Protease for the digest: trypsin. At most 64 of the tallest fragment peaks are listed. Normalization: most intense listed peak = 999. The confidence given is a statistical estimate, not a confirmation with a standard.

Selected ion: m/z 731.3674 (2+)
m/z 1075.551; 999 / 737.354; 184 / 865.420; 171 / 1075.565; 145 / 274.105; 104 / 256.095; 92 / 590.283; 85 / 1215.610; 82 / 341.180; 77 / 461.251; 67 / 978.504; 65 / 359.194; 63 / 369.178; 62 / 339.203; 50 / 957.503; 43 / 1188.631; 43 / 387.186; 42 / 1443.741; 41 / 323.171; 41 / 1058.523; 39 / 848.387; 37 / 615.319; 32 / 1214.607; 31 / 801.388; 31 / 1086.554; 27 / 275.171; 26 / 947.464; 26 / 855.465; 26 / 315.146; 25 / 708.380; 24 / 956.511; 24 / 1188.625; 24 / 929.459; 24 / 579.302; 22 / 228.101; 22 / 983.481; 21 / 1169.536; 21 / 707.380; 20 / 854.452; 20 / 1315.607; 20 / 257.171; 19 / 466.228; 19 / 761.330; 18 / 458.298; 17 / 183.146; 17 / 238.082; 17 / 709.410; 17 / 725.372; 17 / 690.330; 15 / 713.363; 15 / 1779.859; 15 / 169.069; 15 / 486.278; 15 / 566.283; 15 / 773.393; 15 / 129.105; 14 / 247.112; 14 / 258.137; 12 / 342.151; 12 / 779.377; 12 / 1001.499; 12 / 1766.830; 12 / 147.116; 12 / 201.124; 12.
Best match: EGSLPLQFEWQK (0.99)
Mods: none; Elemental formula: C68H100N16O20; Calculated monoisotopic mass: 1460.7300 Da; Mass error: -6.7 ppm; Share of listed intensity explained: 73%; Bonds covered: 9 of 11; Measured neutral mass: 1460.720 Da; Order taken from the database: E1-S3
Peak identities:
1075.551  y(8)
737.354  y(5)
865.420  y(6)
274.105  b(3)
256.095  b(3)-H2O
590.283  y(4)
461.251  y(3)
978.504  y(7)
359.194  a(4)
369.178  b(4)-H2O
339.203  int PLQ
1188.631  y(9)
387.186  b(4)
1058.523  y(8)-NH3
848.387  y(6)-NH3
615.319  int PLQFE
801.388  int PLQFEW
275.171  y(2)
315.146  int WQ
708.380  b(7)-NH3
579.302  b(6)-H2O
983.481  b(9)-H2O
1169.536  b(10)-H2O
707.380  b(7)-H2O
854.452  b(8)-H2O
1315.607  b(11)
466.228  b(5)-H2O
725.372  b(7)
129.105  y(1)-H2O
258.137  y(2)-NH3
1001.499  b(9)
147.116  y(1)
201.124  int SL